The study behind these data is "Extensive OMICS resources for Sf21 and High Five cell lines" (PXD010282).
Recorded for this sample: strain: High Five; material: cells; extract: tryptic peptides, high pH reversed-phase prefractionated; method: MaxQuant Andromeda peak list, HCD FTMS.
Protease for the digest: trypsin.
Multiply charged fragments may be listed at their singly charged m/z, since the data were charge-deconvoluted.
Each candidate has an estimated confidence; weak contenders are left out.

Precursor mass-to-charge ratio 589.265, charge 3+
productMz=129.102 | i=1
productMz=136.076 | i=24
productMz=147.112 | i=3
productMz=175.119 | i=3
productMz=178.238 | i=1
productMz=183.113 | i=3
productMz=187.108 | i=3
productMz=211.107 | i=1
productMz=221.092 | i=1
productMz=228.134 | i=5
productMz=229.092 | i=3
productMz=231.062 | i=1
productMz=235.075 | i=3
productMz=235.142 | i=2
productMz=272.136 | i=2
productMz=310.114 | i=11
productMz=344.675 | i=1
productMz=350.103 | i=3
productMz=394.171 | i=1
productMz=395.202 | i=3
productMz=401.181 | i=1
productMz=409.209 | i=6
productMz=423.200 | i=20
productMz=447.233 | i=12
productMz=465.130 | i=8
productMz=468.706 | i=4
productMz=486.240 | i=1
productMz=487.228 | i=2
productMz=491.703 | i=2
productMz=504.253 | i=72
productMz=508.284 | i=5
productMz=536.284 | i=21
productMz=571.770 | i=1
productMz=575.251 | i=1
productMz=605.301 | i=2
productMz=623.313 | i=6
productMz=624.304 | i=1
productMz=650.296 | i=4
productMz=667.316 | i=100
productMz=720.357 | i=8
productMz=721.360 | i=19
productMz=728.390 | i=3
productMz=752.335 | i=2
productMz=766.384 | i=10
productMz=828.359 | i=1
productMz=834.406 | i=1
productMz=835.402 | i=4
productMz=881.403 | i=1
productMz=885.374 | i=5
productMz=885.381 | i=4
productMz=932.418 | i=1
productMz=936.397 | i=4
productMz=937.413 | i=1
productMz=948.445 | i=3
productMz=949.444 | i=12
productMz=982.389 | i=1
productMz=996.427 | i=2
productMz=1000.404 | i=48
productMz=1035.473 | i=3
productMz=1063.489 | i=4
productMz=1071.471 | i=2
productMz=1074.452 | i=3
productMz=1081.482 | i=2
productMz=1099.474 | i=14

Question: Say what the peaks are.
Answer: 136.076: imm. Y; 175.119: y1+; 221.092: int YG; 231.062: int DD; 235.075: int SM(ox); 272.136: y2-NH3+; 310.114: b3+; 350.103: int SM(ox)D; 395.202: a4+; 423.200: b4+; 447.233: y4+; 465.130: int SM(ox)DD; 486.240: y5-H2O+; 487.228: y5-NH3+; 491.703: b9-H2O++; 504.253: y5+; 508.284: a5+; 536.284: b5+; 605.301: b6-H2O+; 623.313: b6+; 650.296: y6-NH3+; 667.316: y6+; 752.335: b7-H2O+; 766.384: y7+; 881.403: y8+; 885.374: b8+; 982.389: b9-H2O+; 996.427: y9+; 1000.404: b9+; 1035.473: b10-CH4SO+; 1071.471: a10+; 1099.474: b10+

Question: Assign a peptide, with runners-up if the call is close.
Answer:
  GDHIISM(ox)DDVYGGTNR	99%

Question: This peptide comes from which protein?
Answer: cystathionine gamma-lyase (LOC113502164, A0A7E5WG34, Trichoplusia ni), residues 99 to 114.

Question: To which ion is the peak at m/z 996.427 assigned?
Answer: m/z 996.427 is identified as y9+, representing the last 9 residues (DDVYGGTNR), charge 1+.

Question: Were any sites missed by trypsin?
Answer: No missed sites.